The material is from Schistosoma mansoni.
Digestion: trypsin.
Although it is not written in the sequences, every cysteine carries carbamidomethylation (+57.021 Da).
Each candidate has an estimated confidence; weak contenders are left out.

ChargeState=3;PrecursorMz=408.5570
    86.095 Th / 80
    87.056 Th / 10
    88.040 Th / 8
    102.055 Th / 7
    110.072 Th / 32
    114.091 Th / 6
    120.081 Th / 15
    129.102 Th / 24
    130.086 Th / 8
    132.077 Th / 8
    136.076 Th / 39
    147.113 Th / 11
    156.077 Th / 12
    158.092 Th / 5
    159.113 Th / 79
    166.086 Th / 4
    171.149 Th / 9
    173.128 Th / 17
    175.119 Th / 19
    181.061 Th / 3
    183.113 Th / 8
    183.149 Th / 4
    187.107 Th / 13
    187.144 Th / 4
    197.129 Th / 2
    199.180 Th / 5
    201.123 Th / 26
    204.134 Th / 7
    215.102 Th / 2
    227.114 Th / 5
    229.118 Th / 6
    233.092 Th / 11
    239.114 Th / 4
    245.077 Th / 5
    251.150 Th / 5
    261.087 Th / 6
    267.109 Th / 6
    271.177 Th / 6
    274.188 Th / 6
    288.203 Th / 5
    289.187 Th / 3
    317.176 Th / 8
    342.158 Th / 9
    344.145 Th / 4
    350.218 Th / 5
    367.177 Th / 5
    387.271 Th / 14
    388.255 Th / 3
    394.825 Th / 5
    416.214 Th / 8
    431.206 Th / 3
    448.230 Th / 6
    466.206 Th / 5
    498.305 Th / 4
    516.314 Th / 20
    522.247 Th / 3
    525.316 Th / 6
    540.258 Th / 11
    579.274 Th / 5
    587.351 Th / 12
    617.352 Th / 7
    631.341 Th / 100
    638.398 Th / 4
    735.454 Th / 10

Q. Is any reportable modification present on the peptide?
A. The answer is no.

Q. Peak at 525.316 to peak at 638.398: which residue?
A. The spacing of 113.082 matches leucine or isoleucine (L/I), whose residue mass is 113.084.

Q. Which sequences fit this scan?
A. NCITPLHVAAK
Estimated confidence: firm, 99%
Alternative assignments: none in contention

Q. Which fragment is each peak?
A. 86.095: imm(L/I), 87.056: a1, 110.072: imm(H), 129.102: y1-H2O, 130.086: y1-NH3, 147.113: y1, 201.123: y2-NH3, 271.177: y3-H2O, 289.187: y3, 350.218: int. LHV, 388.255: y4, 525.316: y5, 638.398: y6, 735.454: y7

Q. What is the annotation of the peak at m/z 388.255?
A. m/z 388.255 is due to y4, that is, the last 4 residues (VAAK), charge 1+.